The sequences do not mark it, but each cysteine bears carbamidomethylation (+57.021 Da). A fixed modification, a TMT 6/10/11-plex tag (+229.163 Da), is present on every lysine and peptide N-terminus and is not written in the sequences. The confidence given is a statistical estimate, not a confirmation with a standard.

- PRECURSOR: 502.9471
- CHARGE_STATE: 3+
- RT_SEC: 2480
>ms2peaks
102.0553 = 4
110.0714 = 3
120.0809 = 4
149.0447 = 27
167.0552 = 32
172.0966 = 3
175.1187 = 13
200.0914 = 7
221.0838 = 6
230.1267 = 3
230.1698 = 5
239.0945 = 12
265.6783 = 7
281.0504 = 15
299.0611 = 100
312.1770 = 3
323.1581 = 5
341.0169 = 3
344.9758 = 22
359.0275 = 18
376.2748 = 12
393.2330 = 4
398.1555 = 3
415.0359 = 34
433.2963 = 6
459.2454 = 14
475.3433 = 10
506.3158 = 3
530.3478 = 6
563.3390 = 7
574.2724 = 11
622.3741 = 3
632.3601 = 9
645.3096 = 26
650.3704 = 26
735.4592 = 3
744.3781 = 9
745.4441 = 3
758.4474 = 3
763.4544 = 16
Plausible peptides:
1. YIGSLVADFHR (confidence 99%)
PTMs: only the fixed ones
Calculated monoisotopic mass: 1505.8194 Da
Mass error: +0.1 ppm
Cleavages seen: 10 of 10
From protein: Fructose-1,6-bisphosphatase class 1 (fbp, A0A6P1ZK35)
Position in protein: 245-255
Organism: Oceanidesulfovibrio marinus
Measured neutral mass: 1505.819 Da
Residues the ladder does not order: none
What each peak is:
y5 645.3096
b4 650.3704
b5 763.4544
y3 459.2454
y1 175.1187
y4 574.2724
y6 744.3781
b4-H2O 632.3601
b3 563.3390
intact tag 230.1698
y5²⁺ 323.1581
imm F 120.0809
b1 393.2330
a4 622.3741
b2 506.3158
a5 735.4592
y2 312.1770
imm H 110.0714
b5-H2O 745.4441
y3²⁺ 230.1267

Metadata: Material from Oceanidesulfovibrio marinus was analysed. The sample: run type: fraction series; strain: CS1; material: cells. The digesting enzyme was trypsin. MS instrument: Q Exactive Plus | fragmentation: HCD.